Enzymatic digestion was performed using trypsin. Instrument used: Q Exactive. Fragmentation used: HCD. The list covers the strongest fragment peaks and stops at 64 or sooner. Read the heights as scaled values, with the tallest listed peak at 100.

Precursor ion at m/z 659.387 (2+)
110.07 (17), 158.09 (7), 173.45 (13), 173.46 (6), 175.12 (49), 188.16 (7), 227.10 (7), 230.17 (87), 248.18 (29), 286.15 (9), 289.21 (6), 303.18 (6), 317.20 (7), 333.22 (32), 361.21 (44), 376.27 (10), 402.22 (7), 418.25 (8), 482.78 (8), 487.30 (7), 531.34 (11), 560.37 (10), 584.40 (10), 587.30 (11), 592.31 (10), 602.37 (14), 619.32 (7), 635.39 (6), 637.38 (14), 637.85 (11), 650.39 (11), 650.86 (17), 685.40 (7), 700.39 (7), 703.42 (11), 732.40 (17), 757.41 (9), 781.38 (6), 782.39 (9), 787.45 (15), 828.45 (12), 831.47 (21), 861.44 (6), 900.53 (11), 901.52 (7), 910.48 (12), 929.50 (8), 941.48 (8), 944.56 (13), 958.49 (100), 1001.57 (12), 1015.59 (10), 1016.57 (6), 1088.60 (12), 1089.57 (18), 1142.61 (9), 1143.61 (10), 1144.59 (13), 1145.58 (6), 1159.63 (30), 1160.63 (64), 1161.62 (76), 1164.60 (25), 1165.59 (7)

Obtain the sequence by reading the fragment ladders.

Neutral precursor mass: 1316.759 Da, from m/z 659.387 at charge 2+.

y ions: C-terminus first, starting mass water plus a proton (19.018):
y1 175.12: +156.10 = R
y2 303.18: +128.06 = Q
y4 487.30: +184.12 = a gap that fits A + L/I (order open)
y 787.45: +300.15 = residues left unassigned
y 900.53: +113.08 = L/I
y 1001.57: +101.04 = T
The gap from the last y ion to the whole peptide (MH+) is 316.20, which corresponds to S with the terminal +229.16

b ions in order from the N-terminus, measured from a proton (1.007):
b1 317.20: +316.19 = S with the terminal +229.16
b2 418.25: +101.05 = T
b3 531.34: +113.09 = L/I
b4 602.37: +71.03 = A
b5 703.42: +101.05 = T
b6 831.47: +128.05 = Q
b7 944.56: +113.09 = L/I
b8 1015.59: +71.03 = A
MH+ minus water minus the last b ion: 284.17 = a gap that fits Q + R (order open)

Answer: the peptide is [+229.1629]-STIATQLAQR, with calculated mass 1316.762 Da. The masses do not tell L from I, so that choice is not read from the ladders.

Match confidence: very strong, 99%
Labelled peaks: y1-NH3+ 158.09 | y1+ 175.12 | cleaved tag 230.17 | y2-NH3+ 286.15 | a1+ 289.21 | y2+ 303.18 | b1+ 317.20 | b2+ 418.25 | y4+ 487.30 | b3+ 531.34 | b4+ 602.37 | prec-H2O++ 650.39 | prec-NH3++ 650.86 | b5-H2O+ 685.40 | b5+ 703.42 | y7+ 787.45 | b6+ 831.47 | y8+ 900.53 | b7+ 944.56 | y9+ 1001.57 | b8+ 1015.59
Apparently also in the isolation window: [+229.1629]-MPEIGATSQR [z=2] - b3+ 587.30 | y6+ 619.32 | b4+ 700.39 | y7+ 732.40 | b5+ 757.41 | b6+ 828.45 | y8+ 861.44 | b7+ 929.50 | y9+ 958.49 | b9+ 1144.59